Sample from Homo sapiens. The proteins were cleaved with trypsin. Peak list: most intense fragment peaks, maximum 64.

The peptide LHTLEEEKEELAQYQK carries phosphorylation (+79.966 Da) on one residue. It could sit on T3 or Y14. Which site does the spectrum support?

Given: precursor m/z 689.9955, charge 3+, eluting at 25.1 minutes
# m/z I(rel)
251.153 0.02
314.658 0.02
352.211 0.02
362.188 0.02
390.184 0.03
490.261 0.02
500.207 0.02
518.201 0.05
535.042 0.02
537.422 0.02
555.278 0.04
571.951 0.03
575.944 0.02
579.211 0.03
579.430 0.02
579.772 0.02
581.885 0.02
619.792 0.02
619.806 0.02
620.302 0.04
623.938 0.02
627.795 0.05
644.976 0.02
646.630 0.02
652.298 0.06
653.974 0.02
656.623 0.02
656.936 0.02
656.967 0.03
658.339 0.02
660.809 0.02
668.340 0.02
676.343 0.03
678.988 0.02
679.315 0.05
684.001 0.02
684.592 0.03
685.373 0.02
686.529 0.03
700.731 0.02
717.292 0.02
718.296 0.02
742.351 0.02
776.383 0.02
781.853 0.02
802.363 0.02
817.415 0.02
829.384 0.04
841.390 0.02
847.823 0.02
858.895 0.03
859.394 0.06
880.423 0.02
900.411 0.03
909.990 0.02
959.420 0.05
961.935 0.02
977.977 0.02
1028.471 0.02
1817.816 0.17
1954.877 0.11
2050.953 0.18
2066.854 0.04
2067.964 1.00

Site: Y14. Peptide: LHTLEEEKEELAQY[Phospho]QK. Modification at Y14 explains y3 at 518.201, b9++ at 555.278 and y7 at 959.420; modification at T3 does not.

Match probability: 99%
Fragment matches: b2 at 251.153, b6++ at 362.188, y3 at 518.201, b9++ at 555.278, b10++ at 619.792, y15+++ at 652.298, b11++ at 676.343, prec-H2O+++ at 684.001, y5 at 717.292, y12++ at 802.363, y13++ at 858.895, y13++ M+1 at 859.394, y14-H2O++ at 900.411, y7 at 959.420, y14 at 1817.816, y15 at 1954.877, prec at 2067.964